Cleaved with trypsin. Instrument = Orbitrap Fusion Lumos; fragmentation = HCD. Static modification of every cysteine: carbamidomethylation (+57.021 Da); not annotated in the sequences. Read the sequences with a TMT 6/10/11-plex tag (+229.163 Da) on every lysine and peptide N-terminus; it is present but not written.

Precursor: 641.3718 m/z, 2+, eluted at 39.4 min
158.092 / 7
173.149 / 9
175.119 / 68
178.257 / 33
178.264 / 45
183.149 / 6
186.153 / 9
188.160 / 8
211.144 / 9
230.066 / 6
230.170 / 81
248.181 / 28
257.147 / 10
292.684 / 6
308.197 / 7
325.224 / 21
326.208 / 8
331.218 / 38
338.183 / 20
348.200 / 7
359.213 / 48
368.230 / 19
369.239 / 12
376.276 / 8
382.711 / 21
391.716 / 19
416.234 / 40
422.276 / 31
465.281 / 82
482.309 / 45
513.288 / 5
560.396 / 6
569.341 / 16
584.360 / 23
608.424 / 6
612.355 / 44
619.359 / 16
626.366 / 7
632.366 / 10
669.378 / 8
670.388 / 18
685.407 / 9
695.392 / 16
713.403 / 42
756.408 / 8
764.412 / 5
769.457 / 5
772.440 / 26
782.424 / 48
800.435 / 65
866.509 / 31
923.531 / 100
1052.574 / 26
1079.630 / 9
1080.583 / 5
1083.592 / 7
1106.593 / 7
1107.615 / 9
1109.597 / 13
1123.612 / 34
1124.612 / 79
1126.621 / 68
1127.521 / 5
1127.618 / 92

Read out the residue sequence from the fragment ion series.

Given a precursor m/z of 641.3718 and a charge of 2+, the neutral mass equals 1280.729 Da.

y series | from C-terminus | start H2O + H+ (19.018):
y1 175.119: +156.101 = R
y(n) 482.309: +307.190 = a stretch of undetermined residues
y(n) 569.341: +87.032 = S
y(n) 670.388: +101.047 = T
y(n) 769.457: +99.069 = V
y(n) 866.509: +97.052 = P
y(n) 923.531: +57.022 = G
Going from the last y ion to the whole peptide (MH+): 358.21 = E with the terminal +229.16

b-ion series, N-terminus onward, starting at 1.007 (a proton):
b1 359.213: +358.206 = E with the terminal +229.16
b2 416.234: +57.021 = G
b3 513.288: +97.054 = P
b4 612.355: +99.067 = V
b5 713.403: +101.048 = T
b6 800.435: +87.032 = S
b(n) 1107.615: +307.180 = a stretch of undetermined residues
MH+ minus water minus the last b ion: 156.11 = R

Putting the steps together: EGPVTS(307.180 Da)R. This is not a full sequence.

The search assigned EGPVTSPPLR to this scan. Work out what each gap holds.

PPL weighs 307.190, for the gap of 307.180.
Its calculated mass is 1280.729 Da, and the precursor gives 1280.729.

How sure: firm, 99%
Peak assignments:
y1-NH3	158.092
y1	175.119
int(PL-CO)	183.149
int(PL)	211.144
intact tag	230.170
int(PPL)	308.197
a1	331.218
b1	359.213
y3-NH3	368.230
b2	416.234
y4-NH3	465.281
y4	482.309
b3	513.288
y5	569.341
a4	584.360
b4	612.355
parent-H2O(2+)	632.366
y6	670.388
a5	685.407
b5-H2O	695.392
b5	713.403
y7	769.457
a6	772.440
b6-H2O	782.424
b6	800.435
y8	866.509
y9	923.531
a9	1079.630
b9	1107.615